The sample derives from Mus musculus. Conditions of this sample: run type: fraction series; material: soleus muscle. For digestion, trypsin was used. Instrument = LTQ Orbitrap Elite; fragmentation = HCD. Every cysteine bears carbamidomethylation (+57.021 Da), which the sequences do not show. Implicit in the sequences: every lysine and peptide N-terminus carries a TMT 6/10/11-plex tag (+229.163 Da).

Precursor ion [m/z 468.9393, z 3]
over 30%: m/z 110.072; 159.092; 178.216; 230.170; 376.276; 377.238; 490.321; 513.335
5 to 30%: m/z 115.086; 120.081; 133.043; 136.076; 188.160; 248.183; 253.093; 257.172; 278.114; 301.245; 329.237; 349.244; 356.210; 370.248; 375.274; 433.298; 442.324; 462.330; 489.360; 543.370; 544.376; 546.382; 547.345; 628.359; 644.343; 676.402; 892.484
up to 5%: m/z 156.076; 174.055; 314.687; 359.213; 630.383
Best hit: FIWTN[+0.9840]HK, high
Monoisotopic mass: 1403.7967 Da
Precursor mass error: -0.5 ppm
Matched intensity: 70%
Bond coverage: 6 of 6
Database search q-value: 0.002
Protein: NADH dehydrogenase [ubiquinone] 1 alpha subcomplex subunit 12 (Ndufa12, Q7TMF3)
Location: 108-114
Order taken from the database: none
Assignments: y1 = 376.28, y2 = 513.34, y2 2+ = 257.17, y3 = 628.36, y3 2+ = 314.69, b1 = 377.24, b2 = 490.32, b3 = 676.40, b5 = 892.48, y4-H2O 2+ = 356.21, a1 = 349.24, a2 = 462.33, int N[+0.9840]H = 253.09, imm(H) = 110.07, imm(F) = 120.08, imm(W) = 159.09, cleaved tag = 230.17